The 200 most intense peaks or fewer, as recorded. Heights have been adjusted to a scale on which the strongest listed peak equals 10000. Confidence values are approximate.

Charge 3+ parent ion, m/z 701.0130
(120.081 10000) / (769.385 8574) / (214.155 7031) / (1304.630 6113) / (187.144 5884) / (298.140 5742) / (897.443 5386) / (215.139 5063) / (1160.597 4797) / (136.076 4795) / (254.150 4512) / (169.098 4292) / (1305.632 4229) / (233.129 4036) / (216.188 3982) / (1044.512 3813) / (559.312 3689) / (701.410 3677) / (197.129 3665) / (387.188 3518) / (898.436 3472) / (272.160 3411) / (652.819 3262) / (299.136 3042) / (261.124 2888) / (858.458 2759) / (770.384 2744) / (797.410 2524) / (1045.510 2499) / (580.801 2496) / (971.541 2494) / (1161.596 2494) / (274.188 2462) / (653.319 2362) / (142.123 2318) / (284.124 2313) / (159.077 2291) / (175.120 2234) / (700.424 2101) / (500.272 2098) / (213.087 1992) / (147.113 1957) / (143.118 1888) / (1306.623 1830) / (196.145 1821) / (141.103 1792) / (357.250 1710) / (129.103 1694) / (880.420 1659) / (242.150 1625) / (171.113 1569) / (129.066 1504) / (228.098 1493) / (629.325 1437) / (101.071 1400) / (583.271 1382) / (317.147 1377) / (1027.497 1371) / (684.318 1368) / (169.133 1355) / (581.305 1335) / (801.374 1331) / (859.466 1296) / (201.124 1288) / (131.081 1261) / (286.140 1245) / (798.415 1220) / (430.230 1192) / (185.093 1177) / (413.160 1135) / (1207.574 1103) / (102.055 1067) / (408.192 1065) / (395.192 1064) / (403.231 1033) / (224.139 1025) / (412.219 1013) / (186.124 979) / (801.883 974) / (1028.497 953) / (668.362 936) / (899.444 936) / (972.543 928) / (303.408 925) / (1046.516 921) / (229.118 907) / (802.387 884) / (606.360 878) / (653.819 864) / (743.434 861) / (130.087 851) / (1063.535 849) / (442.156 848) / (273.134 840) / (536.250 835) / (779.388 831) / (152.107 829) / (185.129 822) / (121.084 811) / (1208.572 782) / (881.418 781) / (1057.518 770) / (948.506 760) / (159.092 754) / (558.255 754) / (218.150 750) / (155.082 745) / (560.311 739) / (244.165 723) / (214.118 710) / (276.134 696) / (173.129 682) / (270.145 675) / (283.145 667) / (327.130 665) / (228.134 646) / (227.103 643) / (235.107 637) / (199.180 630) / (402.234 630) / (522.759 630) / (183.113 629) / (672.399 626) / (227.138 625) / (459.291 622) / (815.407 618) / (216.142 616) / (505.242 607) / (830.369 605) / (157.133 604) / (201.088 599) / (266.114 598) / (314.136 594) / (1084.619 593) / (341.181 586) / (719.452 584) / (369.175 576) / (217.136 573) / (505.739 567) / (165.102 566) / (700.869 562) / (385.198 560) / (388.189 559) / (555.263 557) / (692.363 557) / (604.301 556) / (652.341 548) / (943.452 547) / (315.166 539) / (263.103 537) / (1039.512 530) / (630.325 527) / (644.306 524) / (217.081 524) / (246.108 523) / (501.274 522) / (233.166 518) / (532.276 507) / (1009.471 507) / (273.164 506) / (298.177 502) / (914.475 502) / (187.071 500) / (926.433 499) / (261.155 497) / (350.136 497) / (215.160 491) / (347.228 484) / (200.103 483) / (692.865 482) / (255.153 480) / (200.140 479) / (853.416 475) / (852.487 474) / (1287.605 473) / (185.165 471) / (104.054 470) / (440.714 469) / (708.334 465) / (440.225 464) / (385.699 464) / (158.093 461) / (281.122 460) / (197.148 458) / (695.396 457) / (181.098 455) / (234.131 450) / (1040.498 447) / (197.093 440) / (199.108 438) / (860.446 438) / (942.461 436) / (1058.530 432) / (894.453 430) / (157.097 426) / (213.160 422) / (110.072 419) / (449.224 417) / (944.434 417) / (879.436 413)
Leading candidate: ITGLDPAEPYFQGT(-18.01)PEEVR
Reliability: good
Modifications: dehydration on T14 | Molecular formula: C95H141N23O31 | Precursor mass error: +0.4 ppm | Bonds covered: 14 of 18 | Taxon: Mus musculus
Fragment annotation: Q immonium (101.071), E immonium (102.055), F immonium (120.081), F immonium M+1 (121.084), int TG-CO (131.081), Y immonium (136.076), int PA-CO (141.103), int GL-CO (143.118), y1-NH3 (158.093), int TG (159.077), int PA (169.098), int GL (171.113), y1 (175.120), int T(-18.01)P (181.098), int DP-CO (185.093), a2 (187.144), b2-H2O (197.129), int EP-CO (199.108), int AE (201.088), int LD-CO (201.124), int DP (213.087), b2 (215.139), b2 M+1 (216.142), int EP (227.103), int LD (229.118), int PY-CO (233.129), int PY-CO M+1 (234.131), a3 (244.165), b3-H2O (254.150), b3-H2O M+1 (255.153), int PY (261.124), b3 (272.160), b3 M+1 (273.164), y2 (274.188), int FQ (276.134), int DPA (284.124), int GLD (286.140), int PAE (298.140), y5^2 (315.166), y7^2 (385.198), y7^2 M+1 (385.699), int TGLD (387.188), int TGLD M+1 (388.189), int PAEP (395.192), y3 (403.231), int PYF (408.192), y8-NH3^2 (440.714), y8^2 (449.224), b5 (500.272), b5 M+1 (501.274), y9^2 (522.759), y4 (532.276), int PYFQ (536.250), int PAEPY (558.255), y5 (629.325), y5 M+1 (630.325), y11-NH3^2 (644.306), y11^2 (652.819), y11^2 M+1 (653.319), y11^2 M+2 (653.819), b7 (668.362), y12-H2O^2 (708.334), y7 (769.385), y7 M+1 (770.384), b8-H2O (779.388), b8 (797.410), b8 M+1 (798.415), y8-H2O (879.436), y8-NH3 (880.420), y8-NH3 M+1 (881.418), b9 (894.453), y8 (897.443), b10-H2O (1039.512), y9 (1044.512), y9 M+1 (1045.510), y9 M+2 (1046.516), b10 (1057.518), b10 M+1 (1058.530), y10 (1207.574), y10 M+1 (1208.572), y11-NH3 (1287.605), y11 (1304.630), y11 M+1 (1305.632)

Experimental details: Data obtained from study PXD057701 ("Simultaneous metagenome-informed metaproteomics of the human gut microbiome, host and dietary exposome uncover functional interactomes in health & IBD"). The study covers Homo sapiens and Mus musculus. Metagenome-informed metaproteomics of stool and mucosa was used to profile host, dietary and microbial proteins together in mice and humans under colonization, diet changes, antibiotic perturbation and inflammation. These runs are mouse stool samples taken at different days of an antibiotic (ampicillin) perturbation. Enzyme used for proteolysis: trypsin. Fragmentation: HCD.